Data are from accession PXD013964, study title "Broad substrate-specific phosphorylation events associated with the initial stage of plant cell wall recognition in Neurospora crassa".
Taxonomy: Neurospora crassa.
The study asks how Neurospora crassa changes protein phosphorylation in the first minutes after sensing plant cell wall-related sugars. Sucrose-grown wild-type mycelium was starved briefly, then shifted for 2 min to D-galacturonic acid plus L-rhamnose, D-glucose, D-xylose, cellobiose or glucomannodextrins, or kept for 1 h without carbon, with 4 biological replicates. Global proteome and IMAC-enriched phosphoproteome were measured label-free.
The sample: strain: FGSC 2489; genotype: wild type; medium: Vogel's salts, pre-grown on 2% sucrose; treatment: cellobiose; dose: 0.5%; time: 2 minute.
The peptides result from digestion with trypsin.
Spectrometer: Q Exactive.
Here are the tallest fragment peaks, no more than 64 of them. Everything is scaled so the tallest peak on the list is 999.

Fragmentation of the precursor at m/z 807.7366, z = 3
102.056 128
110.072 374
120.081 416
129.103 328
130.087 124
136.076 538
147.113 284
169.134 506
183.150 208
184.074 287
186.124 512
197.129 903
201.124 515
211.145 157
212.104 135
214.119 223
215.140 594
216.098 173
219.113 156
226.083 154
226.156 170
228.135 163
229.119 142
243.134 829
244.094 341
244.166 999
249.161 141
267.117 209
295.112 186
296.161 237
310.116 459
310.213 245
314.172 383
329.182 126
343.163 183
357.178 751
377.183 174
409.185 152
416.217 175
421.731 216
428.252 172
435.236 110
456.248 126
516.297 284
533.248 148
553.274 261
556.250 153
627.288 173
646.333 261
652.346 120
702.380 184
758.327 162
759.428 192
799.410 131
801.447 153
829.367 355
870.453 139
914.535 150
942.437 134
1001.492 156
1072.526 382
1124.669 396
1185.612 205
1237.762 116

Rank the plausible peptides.
  IENVYMASTNLIAMAFVHGDPK | firm, 99%

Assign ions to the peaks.
y_1+ = 147.113 | y_2+ = 244.166 | y_4+ = 416.217 | y_5+ = 553.274 | y_6+ = 652.346 | y_7+ = 799.410 | y_8+ = 870.453 | y_9+ = 1001.492 | y_10+ = 1072.526 | y_11+ = 1185.612 | b_2+ = 243.134 | b_3+ = 357.178 | b_4+ = 456.248 | y_1-H2O+ = 129.103 | y_1-NH3+ = 130.087 | y_2-H2O+ = 226.156 | a_2+ = 215.140 | a_3+ = 329.182 | a_4+ = 428.252 | internal-HGD = 310.116 | internal-ENV = 343.163 | internal-NVY = 377.183 | internal-VHGD = 409.185 | imm. E = 102.056 | imm. H = 110.072 | imm. F = 120.081 | imm. Y = 136.076

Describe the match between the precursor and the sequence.
The m/z calculates to 807.7362, so the error is +0.5 ppm.